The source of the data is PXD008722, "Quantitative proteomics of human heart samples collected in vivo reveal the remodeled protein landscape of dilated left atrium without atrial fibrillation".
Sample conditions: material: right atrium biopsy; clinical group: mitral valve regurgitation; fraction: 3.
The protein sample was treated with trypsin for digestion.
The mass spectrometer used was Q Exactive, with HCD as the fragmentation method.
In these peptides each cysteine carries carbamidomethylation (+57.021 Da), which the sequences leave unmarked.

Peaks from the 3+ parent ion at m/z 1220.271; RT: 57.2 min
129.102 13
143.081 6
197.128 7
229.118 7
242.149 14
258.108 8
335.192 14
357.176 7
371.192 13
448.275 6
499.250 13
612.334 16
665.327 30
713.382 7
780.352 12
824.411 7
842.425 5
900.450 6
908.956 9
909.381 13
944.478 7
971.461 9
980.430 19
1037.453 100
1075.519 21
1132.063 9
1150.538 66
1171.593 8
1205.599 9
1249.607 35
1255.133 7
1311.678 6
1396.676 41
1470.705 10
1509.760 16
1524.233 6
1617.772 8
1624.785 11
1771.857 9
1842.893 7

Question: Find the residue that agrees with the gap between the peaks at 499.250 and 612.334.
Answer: The distance between the peaks is 113.084, which fits the residue mass of leucine or isoleucine (L/I), 113.084.

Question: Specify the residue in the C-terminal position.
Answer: Lysine [K].

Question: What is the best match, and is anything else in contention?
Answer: {"AAVEQLTEEQKNEFKAAFDIFVLGAEDGCISTK": "confident, 99%"}

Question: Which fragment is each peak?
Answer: [(129.102, "y(1)-H2O"), (143.081, "b(2)"), (229.118, "int. VE"), (242.149, "b(3)"), (258.108, "int. EQ"), (335.192, "y(3)"), (357.176, "int. VEQ"), (371.192, "b(4)"), (448.275, "y(4)"), (499.250, "b(5)"), (612.334, "b(6)"), (665.327, "y(6)"), (713.382, "b(7)"), (780.352, "y(7)"), (824.411, "b(8)-H2O"), (842.425, "b(8)"), (900.450, "b(16)-NH3++"), (908.956, "b(16)++"), (944.478, "b(17)++"), (971.461, "b(9)"), (980.430, "y(9)"), (1037.453, "y(10)"), (1075.519, "b(19)++"), (1132.063, "b(20)++"), (1150.538, "y(11)"), (1205.599, "b(21)++"), (1249.607, "y(12)"), (1255.133, "b(22)++"), (1311.678, "b(23)++"), (1396.676, "y(13)"), (1470.705, "b(13)"), (1509.760, "y(14)"), (1524.233, "y(27)++"), (1617.772, "b(14)"), (1624.785, "y(15)"), (1771.857, "y(16)"), (1842.893, "y(17)")]